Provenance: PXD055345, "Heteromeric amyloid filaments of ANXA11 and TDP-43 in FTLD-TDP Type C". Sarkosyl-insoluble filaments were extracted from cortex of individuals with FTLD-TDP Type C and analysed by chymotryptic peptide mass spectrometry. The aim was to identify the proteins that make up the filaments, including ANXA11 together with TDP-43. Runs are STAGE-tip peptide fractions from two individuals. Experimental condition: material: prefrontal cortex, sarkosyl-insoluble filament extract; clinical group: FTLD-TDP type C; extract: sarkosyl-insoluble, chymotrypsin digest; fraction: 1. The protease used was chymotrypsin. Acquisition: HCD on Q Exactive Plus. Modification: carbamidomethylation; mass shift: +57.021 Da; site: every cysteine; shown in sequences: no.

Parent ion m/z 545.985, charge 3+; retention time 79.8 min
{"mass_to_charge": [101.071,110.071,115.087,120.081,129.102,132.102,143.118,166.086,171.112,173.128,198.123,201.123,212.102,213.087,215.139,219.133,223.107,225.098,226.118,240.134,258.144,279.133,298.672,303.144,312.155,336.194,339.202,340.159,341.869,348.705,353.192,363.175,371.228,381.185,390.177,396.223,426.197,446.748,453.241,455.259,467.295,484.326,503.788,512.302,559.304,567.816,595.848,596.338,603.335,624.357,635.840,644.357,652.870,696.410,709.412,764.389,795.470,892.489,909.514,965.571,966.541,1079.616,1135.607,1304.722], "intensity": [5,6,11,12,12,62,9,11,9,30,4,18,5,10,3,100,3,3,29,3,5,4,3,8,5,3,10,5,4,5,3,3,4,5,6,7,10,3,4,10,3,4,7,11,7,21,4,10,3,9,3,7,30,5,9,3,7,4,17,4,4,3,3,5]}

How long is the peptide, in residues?
It has 15 residues.

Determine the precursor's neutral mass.
Neutral mass: 1634.933 Da; formula: (m/z − 1.00728) × 3.

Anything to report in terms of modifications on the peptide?
No modification to report.

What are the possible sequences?
KKINPDVNPQLGISL
Confidence in the match: secure, 99%

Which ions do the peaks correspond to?
101.071 (imm(Q)), 129.102 (b2^2+), 132.102 (y1), 143.118 (internal LG-CO), 171.112 (internal LG), 198.123 (internal PQ-CO), 201.123 (y2-H2O), 212.102 (internal NP), 213.087 (internal PD), 219.133 (y2), 226.118 (internal PQ), 240.134 (internal GIS-H2O), 258.144 (internal GIS), 312.155 (internal PDV), 339.202 (internal PQL), 340.159 (internal NPQ), 348.705 (b6^2+), 371.228 (y4-H2O), 396.223 (internal PQLG), 426.197 (internal NPDV), 446.748 (b8-NH3^2+), 453.241 (internal NPQL), 455.259 (b8^2+), 467.295 (b4-NH3), 484.326 (b4), 503.788 (b9^2+), 559.304 (b10-NH3^2+), 567.816 (b10^2+), 596.338 (internal PQLGIS), 624.357 (b11^2+), 644.357 (b12-NH3^2+), 652.870 (b12^2+), 709.412 (b13^2+), 795.470 (b7), 892.489 (b8-NH3), 909.514 (b8), 1135.607 (y11-NH3), 1304.722 (b12)

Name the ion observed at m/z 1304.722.
m/z 1304.722 is b12: the first 12 residues (KKINPDVNPQLG), charge 1+.

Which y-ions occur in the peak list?
y1 and y2.

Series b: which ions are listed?
b2, b4, b6, b7, b8, b9, b10, b11, b12 and b13.